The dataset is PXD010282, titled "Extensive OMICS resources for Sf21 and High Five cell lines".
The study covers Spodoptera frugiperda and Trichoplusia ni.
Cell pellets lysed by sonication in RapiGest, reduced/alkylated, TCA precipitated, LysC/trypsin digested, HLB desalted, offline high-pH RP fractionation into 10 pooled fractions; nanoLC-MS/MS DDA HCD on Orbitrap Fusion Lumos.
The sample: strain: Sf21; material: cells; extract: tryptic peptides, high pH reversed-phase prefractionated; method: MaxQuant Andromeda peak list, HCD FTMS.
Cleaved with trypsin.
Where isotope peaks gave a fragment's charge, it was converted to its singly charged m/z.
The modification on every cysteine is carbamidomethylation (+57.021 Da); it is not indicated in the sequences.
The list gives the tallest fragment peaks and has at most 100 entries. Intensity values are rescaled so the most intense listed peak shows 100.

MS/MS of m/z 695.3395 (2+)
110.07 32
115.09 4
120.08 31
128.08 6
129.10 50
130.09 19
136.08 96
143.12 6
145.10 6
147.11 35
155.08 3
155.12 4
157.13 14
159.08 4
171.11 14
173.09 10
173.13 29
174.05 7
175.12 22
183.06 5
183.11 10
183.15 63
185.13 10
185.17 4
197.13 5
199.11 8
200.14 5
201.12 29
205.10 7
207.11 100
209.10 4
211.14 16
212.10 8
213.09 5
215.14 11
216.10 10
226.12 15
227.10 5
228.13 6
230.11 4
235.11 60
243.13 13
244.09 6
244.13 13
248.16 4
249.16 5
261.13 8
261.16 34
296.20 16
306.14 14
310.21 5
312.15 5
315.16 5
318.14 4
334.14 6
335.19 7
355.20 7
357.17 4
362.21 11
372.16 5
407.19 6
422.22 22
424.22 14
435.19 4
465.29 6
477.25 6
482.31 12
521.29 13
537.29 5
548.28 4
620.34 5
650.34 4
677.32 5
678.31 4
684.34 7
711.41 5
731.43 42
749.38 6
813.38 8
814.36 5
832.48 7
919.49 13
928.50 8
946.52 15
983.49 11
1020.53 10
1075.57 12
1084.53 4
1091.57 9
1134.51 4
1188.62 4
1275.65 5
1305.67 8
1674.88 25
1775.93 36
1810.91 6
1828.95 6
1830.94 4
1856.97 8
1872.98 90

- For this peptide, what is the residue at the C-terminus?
  That is lysine (K).

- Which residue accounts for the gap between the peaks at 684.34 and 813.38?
  A residue mass of 129.04, that of glutamate (E), matches the observed gap of 129.04.

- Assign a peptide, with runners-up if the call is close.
  AYATGLEM(+15.99)LYNK, probability 99%

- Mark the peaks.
  147.11,y1
261.16,y2
424.22,y3
684.34,y5
813.38,y6
983.49,y8
1084.53,y9
235.11,b2
306.14,b3
407.19,b4
129.10,y1-H2O
130.09,y1-NH3
244.13,y2-NH3
620.34,y5-CH4SO
749.38,y6-CH4SO
919.49,y8-CH4SO
1020.53,y9-CH4SO
1091.57,y10-CH4SO
207.11,a2
212.10,internal ATG-H2O
230.11,internal ATG
136.08,imm(Y)

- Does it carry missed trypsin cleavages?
  No missed sites.

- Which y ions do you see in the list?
  y1, y2, y3, y5, y6, y8 and y9.